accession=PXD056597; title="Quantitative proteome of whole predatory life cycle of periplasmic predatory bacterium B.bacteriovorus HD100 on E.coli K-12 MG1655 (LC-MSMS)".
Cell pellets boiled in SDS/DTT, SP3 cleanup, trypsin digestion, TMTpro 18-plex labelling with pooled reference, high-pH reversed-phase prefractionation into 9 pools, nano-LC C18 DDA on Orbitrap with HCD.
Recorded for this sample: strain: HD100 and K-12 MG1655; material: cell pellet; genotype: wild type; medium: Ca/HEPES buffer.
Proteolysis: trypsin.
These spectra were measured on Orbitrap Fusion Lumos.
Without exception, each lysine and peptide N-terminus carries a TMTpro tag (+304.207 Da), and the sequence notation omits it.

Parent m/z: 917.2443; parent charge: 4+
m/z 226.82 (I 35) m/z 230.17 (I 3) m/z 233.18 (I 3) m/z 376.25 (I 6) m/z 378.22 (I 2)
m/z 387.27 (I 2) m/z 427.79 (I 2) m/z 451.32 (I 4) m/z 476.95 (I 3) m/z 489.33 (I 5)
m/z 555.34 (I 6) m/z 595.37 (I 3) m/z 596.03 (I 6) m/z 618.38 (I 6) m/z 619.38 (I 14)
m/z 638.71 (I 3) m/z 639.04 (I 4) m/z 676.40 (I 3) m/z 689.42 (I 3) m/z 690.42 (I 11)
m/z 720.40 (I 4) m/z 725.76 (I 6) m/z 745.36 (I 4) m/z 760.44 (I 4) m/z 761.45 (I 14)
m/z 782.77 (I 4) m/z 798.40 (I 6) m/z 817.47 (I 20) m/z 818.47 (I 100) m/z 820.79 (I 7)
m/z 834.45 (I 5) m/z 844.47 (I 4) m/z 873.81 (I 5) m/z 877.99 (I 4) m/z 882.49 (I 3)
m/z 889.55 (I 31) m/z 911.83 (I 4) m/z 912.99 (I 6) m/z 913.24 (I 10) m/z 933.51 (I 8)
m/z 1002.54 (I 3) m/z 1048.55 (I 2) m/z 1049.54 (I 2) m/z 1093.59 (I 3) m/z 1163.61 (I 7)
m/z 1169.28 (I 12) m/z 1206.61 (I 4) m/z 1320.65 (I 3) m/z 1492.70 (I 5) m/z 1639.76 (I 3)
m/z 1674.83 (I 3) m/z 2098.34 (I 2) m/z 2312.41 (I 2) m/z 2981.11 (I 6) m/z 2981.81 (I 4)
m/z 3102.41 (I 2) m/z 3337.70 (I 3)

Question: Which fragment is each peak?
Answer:
m/z 387.27: y(3)
m/z 720.40: y(6)
m/z 834.45: y(7)
m/z 933.51: y(8)
m/z 1048.55: y(9)
m/z 1206.61: y(11)
m/z 1320.65: y(12)
m/z 1492.70: y(14)
m/z 1639.76: y(15)
m/z 555.34: b(5)^2
m/z 619.38: b(6)^2
m/z 638.71: b(9)^3
m/z 676.40: b(10)^3
m/z 782.77: b(13)^3
m/z 820.79: b(14)^3
m/z 844.47: b(15)^3
m/z 911.83: b(17)^3
m/z 912.99: p-17^4
m/z 639.04: b(9)^3 13C
m/z 913.24: p-17^4 13C

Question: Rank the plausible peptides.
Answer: SGKIDQKDELFGDNASDVNGFEVLR (0.99)

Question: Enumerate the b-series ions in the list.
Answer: b5, b6, b9, b10, b13, b14, b15 and b17.